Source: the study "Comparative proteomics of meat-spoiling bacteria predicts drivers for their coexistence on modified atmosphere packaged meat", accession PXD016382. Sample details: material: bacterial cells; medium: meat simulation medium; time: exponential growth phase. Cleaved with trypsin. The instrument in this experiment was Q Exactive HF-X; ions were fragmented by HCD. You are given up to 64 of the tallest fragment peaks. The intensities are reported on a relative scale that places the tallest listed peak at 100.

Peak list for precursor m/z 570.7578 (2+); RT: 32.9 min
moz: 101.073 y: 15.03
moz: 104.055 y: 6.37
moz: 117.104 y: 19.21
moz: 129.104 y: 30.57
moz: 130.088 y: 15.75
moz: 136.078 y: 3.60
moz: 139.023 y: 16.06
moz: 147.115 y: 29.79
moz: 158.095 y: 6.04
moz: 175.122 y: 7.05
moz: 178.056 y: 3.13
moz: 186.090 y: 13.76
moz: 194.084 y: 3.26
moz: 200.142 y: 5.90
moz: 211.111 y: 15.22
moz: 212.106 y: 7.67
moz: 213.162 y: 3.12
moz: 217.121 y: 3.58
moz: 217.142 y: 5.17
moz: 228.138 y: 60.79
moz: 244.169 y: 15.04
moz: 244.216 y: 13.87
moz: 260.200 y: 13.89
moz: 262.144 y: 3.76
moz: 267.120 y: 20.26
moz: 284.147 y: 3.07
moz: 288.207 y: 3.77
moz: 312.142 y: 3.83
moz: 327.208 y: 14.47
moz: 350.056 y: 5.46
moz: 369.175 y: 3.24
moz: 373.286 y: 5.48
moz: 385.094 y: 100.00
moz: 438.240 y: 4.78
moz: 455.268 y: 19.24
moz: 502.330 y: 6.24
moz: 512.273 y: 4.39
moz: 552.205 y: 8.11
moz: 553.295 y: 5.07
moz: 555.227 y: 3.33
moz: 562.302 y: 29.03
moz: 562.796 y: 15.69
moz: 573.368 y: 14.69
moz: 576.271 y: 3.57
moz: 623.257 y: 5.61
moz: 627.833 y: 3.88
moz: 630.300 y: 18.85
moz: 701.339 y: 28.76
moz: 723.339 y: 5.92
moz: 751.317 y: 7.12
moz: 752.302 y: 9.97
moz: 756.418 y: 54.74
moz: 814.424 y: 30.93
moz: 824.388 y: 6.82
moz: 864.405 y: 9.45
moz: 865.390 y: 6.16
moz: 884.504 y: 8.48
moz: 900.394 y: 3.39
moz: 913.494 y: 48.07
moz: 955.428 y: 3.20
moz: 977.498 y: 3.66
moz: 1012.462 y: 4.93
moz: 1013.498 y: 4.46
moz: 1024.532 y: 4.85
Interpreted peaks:
  147.115 y_1+ +K
  576.271 y_5+
  723.339 y_6+ +F
  824.388 y_7+ +T
  955.428 y_8+ +M
  1012.462 y_9+ +G
  186.090 b_2+ +(cam)-AG
  129.104 y_1-H2O+
  130.088 y_1-NH3+
  101.073 a_1+
  158.095 a_2+
  104.055 immonium M
Rank 1: (cam)-AGMTFEQDGK
Certainty: doubtful